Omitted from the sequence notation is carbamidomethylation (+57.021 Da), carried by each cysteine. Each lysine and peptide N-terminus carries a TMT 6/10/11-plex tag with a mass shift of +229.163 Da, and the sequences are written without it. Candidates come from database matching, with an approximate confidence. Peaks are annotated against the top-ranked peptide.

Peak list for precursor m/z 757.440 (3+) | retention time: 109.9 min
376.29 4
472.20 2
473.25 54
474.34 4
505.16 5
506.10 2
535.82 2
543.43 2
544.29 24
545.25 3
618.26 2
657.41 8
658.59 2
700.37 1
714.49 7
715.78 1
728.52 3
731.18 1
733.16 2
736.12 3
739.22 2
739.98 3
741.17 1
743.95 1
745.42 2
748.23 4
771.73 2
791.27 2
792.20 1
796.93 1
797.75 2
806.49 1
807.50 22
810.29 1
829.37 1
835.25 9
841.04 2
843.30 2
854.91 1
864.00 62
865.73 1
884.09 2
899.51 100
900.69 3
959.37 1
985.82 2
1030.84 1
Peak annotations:
376.29 y1 +K
473.25 y2 +P
544.29 y3 +A
728.52 y5 +AI
714.49 b11++
807.50 b13++ +DA
864.00 b14++ +I
899.51 b15++ +A
835.25 y13-H2O++ or y13-NH3++
474.34 y2 13C
545.25 y3 13C
Peptide candidates:
- N[Deamidated]APAIIFIDELDAIAPK, probable
Mods: deamidation on N1; Elemental formula: C100[13C]8H174N20[15N]2O30; Theoretical neutral mass: 2269.2975 Da; Intensity explained: 80%; Cleavages seen: 6 of 16; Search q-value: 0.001; Taxon: Mus musculus

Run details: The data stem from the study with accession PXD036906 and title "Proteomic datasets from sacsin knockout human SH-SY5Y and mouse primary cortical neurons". This one is from Mus musculus. The proteins underwent trypsin digestion. Peptides were fragmented with CID. The fragment scans are low resolution (about ±0.5 m/z).